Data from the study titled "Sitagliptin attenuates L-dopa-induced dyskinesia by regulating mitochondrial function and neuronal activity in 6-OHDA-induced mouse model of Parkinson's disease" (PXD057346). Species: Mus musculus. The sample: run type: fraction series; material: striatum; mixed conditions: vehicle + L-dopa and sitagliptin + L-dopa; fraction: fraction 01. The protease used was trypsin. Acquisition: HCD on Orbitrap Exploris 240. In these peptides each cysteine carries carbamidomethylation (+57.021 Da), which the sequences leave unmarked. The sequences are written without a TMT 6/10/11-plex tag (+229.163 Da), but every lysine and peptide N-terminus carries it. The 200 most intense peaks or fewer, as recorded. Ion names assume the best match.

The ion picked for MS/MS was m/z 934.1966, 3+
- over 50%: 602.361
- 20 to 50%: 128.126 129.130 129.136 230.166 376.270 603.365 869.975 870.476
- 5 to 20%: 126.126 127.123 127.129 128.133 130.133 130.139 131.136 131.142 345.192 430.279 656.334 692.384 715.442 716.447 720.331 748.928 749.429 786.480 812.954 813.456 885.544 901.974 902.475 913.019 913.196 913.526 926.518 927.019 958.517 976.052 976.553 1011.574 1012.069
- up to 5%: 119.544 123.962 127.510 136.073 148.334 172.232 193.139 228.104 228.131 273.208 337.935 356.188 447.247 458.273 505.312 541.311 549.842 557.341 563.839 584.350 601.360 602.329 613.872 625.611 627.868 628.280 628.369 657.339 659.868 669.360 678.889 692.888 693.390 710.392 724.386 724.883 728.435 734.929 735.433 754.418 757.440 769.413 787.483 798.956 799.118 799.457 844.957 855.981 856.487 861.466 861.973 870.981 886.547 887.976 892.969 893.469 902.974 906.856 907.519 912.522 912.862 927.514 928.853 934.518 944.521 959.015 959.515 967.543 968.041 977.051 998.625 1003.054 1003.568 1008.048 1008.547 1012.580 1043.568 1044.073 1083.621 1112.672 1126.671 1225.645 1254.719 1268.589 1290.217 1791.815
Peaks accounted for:
y1	376.27
y2	505.31
y3	602.36
y4	715.44
y5	786.48
y6	885.54
y7	998.63
y8	1112.67
b1	345.19
b2	458.27
b4	720.33
b7++	659.87
b8++	724.39
b10++	844.96
b11++	901.97
b12++	958.52
b13++	1008.05
b14++	1043.57
y3-H2O	584.35
b3-CH4SO	541.31
b4-CH4SO	656.33
b5-CH4SO	769.41
b6-CH4SO	1126.67
b7-CH4SO	1254.72
b11-H2O++	892.97
b11-NH3++	893.47
a2	430.28
precursor-CH4SO+++	912.86
internal NL	228.13
internal LQN	356.19
internal LKQE	728.44
whole tag	230.17
reporter ion	126.13
reporter ion	127.12
reporter ion	127.13
reporter ion	128.13
reporter ion	128.13
reporter ion	129.13
reporter ion	129.14
reporter ion	130.13
reporter ion	130.14
reporter ion	131.14
reporter ion	131.14
y3 M+1	603.37
b4-CH4SO M+1	657.34
y4 M+1	716.45
b8++ M+1	724.88
y5 M+1	787.48
y6 M+1	886.55
b11++ M+1	902.48
b11++ M+2	902.97
b12++ M+1	959.02
b12++ M+2	959.52
b13++ M+1	1008.55
b14++ M+1	1044.07
Leading candidate: DIM[+15.9949]DLKQELQNLVAIPEK (99%)
Precursor error: -12.3 ppm
Share of listed intensity explained: 62%
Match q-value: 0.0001
Species: Mus musculus
Measured neutral mass: 2799.568 Da